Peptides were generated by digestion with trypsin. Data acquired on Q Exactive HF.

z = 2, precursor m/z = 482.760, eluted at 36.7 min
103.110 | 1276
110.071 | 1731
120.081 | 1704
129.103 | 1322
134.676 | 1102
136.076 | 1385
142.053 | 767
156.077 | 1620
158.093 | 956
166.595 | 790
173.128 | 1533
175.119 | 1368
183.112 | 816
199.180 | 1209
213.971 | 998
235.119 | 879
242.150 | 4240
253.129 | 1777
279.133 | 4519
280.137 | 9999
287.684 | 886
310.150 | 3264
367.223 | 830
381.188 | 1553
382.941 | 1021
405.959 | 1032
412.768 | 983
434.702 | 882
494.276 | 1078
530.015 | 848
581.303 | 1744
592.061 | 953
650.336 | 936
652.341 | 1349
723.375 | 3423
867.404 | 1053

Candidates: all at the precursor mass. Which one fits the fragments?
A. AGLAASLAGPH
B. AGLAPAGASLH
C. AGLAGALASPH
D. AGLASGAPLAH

The answer is A, AGLAASLAGPH.

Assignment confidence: 0.99
Interpreted peaks: 242.150 = b3; 723.375 = y8; 310.150 = y3; 253.129 = y2; 581.303 = y6; 110.071 = Imm-H; 156.077 = y1; 381.188 = y4; 652.341 = y7; 494.276 = y5; 235.119 = y2-H2O